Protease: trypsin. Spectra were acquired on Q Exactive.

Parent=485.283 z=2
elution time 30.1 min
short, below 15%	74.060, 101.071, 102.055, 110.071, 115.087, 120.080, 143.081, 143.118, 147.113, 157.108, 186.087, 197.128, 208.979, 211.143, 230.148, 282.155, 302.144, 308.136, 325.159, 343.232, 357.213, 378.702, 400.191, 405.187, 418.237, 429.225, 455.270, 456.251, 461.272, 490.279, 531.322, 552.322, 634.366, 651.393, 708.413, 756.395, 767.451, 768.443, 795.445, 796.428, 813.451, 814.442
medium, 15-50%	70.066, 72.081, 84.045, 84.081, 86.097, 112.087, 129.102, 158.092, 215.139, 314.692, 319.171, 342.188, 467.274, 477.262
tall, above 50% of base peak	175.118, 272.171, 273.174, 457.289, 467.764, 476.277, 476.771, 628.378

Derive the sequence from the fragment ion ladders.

The precursor sits at m/z 485.283 with charge 2+, so the neutral mass is 968.551 Da.

y series read C-terminus first; origin at water plus a proton (19.018):
y1 175.118: +156.100 = R
y3 319.171: +144.053 = a mass that would fit G + S
y4 418.237: +99.066 = V
y5 531.322: +113.085 = L/I
y6 628.378: +97.056 = P
Last y -> MH+ (whole peptide): 341.18 = a gap, not read here

Starting from a proton (1.007), the b series reads from the N-terminus:
b2 186.087: +185.080 = a mass that would fit A + N, or G + Q
b3 342.188: +156.101 = R
b5 552.322: +210.134 = a mass that would fit L/I + P
b6 651.393: +99.071 = V
b7 708.413: +57.020 = G
b8 795.445: +87.032 = S
Whole peptide (MH+, less water) minus the last b ion: 156.10 = R

So far the sequence reads [gap 185.080]RPLVGSR, with masses in place of the unread parts. Leu and Ile weigh the same, so both are written L.

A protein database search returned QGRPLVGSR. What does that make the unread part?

185.080: QG, 185.080 by calculation
Peptide mass: 968.552 Da (calculated).

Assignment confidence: confident, 99%
Fragment assignments:
Imm-P: 70.066
Imm-V: 72.081
Imm-Q-NH3: 84.045
Imm-L/I: 86.097
a1: 101.071
Imm-R-NH3: 112.087
y1-H2O: 157.108
a2: 158.092
y1: 175.118
b2: 186.087
int. PL: 211.143
y3-NH3: 302.144
y6++: 314.692
y3: 319.171
b3-NH3: 325.159
b3: 342.188
int. LVGS: 357.213
y4: 418.237
precursor-H2O++: 476.277
precursor-NH3++: 476.771
y5: 531.322
b5: 552.322
y6: 628.378
b6-NH3: 634.366
b6: 651.393
b7: 708.413
y7-NH3: 767.451
b8: 795.445